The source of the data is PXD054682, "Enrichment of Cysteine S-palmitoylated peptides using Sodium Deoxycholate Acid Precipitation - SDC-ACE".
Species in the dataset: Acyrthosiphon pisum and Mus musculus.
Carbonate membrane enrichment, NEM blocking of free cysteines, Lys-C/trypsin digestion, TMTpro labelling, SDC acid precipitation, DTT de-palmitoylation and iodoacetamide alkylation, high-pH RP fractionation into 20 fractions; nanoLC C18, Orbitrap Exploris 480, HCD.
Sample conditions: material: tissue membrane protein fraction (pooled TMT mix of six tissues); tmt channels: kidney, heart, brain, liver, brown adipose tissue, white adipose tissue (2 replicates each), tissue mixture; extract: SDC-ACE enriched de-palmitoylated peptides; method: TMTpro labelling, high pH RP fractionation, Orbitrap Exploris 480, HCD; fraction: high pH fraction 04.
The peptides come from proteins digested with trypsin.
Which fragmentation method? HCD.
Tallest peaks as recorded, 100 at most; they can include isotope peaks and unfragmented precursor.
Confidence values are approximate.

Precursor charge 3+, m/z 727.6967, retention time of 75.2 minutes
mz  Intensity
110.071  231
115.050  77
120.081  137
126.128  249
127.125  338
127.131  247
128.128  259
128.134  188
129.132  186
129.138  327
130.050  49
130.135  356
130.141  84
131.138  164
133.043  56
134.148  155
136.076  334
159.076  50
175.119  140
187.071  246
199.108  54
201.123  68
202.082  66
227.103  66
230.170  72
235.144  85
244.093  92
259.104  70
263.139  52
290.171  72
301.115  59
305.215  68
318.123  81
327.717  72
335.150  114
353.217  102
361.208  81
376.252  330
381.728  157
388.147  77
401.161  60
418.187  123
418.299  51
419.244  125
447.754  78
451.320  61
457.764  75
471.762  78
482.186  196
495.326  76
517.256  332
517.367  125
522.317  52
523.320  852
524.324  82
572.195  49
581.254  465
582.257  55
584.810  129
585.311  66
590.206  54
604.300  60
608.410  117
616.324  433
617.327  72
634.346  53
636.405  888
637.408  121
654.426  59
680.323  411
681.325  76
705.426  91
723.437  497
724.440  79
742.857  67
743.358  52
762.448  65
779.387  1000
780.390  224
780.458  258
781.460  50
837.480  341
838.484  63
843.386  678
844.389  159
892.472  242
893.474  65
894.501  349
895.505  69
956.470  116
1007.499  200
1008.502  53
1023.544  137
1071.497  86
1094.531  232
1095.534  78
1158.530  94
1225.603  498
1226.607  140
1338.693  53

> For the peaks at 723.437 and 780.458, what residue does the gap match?
The difference is 57.021, which corresponds to glycine (G), residue mass 57.021.

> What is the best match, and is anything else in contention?
[TMTpro]-AFISGGGESDIYVVM[Oxidation]C[Carbamidomethyl]R [high]

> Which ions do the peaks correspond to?
- 115.050: int GG
- 120.081: F immonium
- 126.128: tag reporter
- 127.125: tag reporter
- 127.131: tag reporter
- 128.128: tag reporter
- 128.134: tag reporter
- 129.132: tag reporter
- 129.138: tag reporter
- 130.135: tag reporter
- 130.141: tag reporter
- 131.138: tag reporter
- 133.043: C(cam) immonium
- 134.148: tag reporter
- 136.076: Y immonium
- 159.076: int GE-CO
- 175.119: y1
- 187.071: int GE
- 201.123: int IS
- 202.082: int SGG
- 235.144: int YV-CO
- 244.093: int GGE
- 259.104: int SGGG
- 263.139: int YV
- 301.115: int GGGE
- 305.215: intact tag
- 318.123: y2-NH3
- 335.150: y2
- 376.252: b1
- 418.187: y3-CH4SO
- 482.186: y3
- 495.326: a2
- 517.256: y4-CH4SO
- 523.320: b2
- 524.324: b2 isotope
- 581.254: y4
- 582.257: y4 isotope
- 608.410: a3
- 616.324: y5-CH4SO
- 617.327: y5-CH4SO isotope
- 636.405: b3
- 637.408: b3 isotope
- 680.323: y5
- 681.325: y5 isotope
- 705.426: b4-H2O
- 723.437: b4
- 724.440: b4 isotope
- 762.448: b5-H2O
- 779.387: y6-CH4SO
- 780.390: y6-CH4SO isotope
- 780.458: b5
- 781.460: b5 isotope
- 837.480: b6
- 838.484: b6 isotope
- 843.386: y6
- 844.389: y6 isotope
- 892.472: y7-CH4SO
- 893.474: y7-CH4SO isotope
- 894.501: b7
- 895.505: b7 isotope
- 956.470: y7
- 1007.499: y8-CH4SO
- 1008.502: y8-CH4SO isotope
- 1023.544: b8
- 1071.497: y8
- 1094.531: y9-CH4SO
- 1095.534: y9-CH4SO isotope
- 1158.530: y9
- 1225.603: b10
- 1226.607: b10 isotope
- 1338.693: b11

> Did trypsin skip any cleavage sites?
No missed sites.

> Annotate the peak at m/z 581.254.
The m/z 581.254 peak is y4, meaning the last 4 residues (VMCR), charge 1+.

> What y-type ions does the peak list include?
y1, y2, y3, y4, y5, y6, y7, y8 and y9.

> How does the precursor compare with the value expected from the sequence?
Theoretical m/z = 727.6928, thus error = +5.3 ppm.